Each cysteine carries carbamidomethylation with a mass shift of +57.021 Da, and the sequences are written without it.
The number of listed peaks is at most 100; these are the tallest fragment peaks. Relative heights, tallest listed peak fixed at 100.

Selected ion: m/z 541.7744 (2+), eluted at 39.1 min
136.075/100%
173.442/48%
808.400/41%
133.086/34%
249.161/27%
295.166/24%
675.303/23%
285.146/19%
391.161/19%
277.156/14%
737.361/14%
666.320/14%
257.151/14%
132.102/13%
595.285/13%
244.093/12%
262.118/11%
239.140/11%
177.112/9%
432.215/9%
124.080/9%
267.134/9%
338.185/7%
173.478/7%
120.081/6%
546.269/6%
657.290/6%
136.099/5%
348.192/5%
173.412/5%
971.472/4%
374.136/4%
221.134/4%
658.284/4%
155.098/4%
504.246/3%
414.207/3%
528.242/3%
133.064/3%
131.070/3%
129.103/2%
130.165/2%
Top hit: (ac)-EIFNEIYL, weak; or (ac)-EIFNELYL, weak
The I/L forms fit the peaks equally well.
Observed mass: 1081.534 Da
Annotated peaks (first sequence):
120.081 → imm F
132.102 → y1
136.075 → imm Y
244.093 → int NE
257.151 → a2
262.118 → int FN
267.134 → b2-H2O
277.156 → y2-H2O
285.146 → b2
295.166 → y2
391.161 → int FNE
414.207 → b3-H2O
432.215 → b3
504.246 → int IFNE
528.242 → b4-H2O
657.290 → b5-H2O
675.303 → b5

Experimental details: Sampled organism(s): Fusobacterium nucleatum subsp. nucleatum ATCC 23726. Experimental condition: strain: ATCC 23726. Cleaved with trypsin. MS/MS on Orbitrap Fusion, fragmentation by HCD.